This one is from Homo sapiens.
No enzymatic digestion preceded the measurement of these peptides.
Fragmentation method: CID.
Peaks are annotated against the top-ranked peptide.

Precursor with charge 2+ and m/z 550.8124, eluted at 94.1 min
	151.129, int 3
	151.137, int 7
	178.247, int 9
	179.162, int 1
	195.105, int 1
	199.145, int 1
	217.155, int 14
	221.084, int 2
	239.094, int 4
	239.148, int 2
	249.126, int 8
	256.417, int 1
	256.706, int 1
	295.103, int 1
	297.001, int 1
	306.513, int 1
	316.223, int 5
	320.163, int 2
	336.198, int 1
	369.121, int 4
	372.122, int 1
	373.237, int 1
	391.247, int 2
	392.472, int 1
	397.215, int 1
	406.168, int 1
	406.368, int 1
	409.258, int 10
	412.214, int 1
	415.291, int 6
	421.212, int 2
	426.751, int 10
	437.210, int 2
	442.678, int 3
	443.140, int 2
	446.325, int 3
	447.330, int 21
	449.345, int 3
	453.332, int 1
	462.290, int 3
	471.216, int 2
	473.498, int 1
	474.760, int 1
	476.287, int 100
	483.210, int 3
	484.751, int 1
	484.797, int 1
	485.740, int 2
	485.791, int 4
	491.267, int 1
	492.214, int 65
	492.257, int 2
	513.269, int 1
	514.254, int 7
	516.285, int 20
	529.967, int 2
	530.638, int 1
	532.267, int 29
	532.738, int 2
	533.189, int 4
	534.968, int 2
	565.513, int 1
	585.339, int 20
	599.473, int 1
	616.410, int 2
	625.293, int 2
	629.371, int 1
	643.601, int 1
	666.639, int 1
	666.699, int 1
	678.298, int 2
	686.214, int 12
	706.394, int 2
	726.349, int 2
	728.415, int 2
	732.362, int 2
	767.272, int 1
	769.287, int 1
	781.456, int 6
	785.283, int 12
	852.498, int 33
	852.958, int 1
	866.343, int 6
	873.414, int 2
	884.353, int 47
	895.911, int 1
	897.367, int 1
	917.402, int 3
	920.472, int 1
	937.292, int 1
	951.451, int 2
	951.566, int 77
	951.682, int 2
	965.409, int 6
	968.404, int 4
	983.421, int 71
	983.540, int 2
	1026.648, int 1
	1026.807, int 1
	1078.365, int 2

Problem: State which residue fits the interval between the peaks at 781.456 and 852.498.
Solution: Gap: 71.042 | Match: alanine (A) | Residue mass: 71.037

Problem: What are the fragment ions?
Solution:
mz,ion
249.13,y2+
320.16,y3+
516.29,y5+
585.34,b5+
629.37,y6+
781.46,b7+
852.50,b8+
951.57,b9+

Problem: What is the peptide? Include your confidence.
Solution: NPLFIPVAVM
Assignment confidence: near certain, 99%
Could also be: none found

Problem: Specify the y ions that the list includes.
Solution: y2, y3, y5 and y6.

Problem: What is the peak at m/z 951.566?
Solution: Peak m/z 951.566 -> b9+: the first 9 residues (NPLFIPVAV), charge 1+.

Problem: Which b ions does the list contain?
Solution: b5, b7, b8 and b9.

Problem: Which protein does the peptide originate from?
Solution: L-selectin (SELL, P14151), residues 332 to 341.